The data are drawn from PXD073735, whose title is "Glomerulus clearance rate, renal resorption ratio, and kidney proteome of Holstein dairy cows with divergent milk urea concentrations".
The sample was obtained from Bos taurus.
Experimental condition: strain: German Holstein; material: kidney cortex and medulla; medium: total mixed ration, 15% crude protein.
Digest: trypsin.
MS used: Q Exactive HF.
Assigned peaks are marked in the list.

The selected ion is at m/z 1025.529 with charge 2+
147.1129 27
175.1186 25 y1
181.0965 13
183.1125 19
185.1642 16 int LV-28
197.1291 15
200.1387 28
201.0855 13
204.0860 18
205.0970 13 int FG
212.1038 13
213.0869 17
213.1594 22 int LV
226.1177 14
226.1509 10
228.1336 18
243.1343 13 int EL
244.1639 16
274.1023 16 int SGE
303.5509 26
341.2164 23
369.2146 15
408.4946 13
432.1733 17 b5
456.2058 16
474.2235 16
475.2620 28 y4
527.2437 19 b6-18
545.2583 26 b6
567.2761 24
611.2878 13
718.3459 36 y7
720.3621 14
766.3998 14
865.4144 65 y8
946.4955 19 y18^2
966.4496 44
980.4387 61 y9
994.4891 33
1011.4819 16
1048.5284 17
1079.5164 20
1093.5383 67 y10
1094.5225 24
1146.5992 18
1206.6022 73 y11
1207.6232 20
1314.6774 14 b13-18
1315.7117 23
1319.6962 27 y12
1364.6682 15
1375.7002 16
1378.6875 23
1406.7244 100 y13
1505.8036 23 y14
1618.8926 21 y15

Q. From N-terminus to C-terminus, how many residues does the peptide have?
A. Peptide length = 20 residues.

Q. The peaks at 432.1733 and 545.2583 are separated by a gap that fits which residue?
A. For a gap of 113.0850, the match is leucine or isoleucine (L/I), with residue mass 113.0841.

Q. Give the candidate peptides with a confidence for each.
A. ASSGELVSLLLDFGADTQAR 99%